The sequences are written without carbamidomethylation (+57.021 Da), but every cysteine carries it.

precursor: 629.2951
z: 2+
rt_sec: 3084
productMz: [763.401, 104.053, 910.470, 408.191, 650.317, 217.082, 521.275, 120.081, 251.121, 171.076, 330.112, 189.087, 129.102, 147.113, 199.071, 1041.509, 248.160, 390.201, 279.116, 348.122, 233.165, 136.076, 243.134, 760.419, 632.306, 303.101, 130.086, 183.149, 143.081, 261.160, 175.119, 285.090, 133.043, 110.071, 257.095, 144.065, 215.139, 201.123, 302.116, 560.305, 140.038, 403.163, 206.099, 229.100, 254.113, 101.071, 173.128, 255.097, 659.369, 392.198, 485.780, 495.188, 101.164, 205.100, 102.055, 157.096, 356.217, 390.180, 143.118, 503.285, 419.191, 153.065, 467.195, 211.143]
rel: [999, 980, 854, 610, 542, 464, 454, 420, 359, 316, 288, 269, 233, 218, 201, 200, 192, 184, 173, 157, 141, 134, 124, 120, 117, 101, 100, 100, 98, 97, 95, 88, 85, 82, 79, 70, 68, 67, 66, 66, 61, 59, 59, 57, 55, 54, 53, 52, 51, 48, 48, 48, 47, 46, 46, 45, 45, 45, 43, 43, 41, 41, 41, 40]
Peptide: N[Deamidated]TMFLEICTK
How sure: confident, 98%
Alternatives: -
PTMs: deamidation on N1
Cleavages seen: 8 of 9
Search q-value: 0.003
Protein match: Complement C3 (C3, P01027)
Protein positions: 1382-1391
Observed mass: 1256.576 Da
Fragment annotation: 147.113: y1+, 248.160: y2+, 408.191: y3+, 521.275: y4+, 650.317: y5+, 763.401: y6+, 910.470: y7+, 1041.509: y8+, 217.082: b2+, 348.122: b3+, 495.188: b4+, 129.102: y1-H2O+, 130.086: y1-NH3+, 390.180: y3-H2O+, 632.306: y5-H2O+, 199.071: b2-H2O+, 330.112: b3-H2O+, 189.087: a2+, 467.195: a4+, 215.139: internal LE-CO, 233.165: internal FL-CO, 243.134: internal LE, 251.121: internal MF-CO, 261.160: internal FL, 279.116: internal MF, 356.217: internal LEI, 390.201: internal FLE, 392.198: internal MFL, 403.163: internal EIC, 503.285: internal FLEI, 102.055: E immonium, 104.053: M immonium, 120.081: F immonium, 133.043: C(cam) immonium

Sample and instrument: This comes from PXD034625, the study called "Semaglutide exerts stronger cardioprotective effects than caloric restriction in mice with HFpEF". Sample: Mus musculus. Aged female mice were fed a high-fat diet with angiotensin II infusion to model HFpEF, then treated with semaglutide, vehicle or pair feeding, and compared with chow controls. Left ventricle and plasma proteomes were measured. Sample conditions: material: blood plasma. The proteins had been digested by trypsin. Peptide fragmentation: HCD.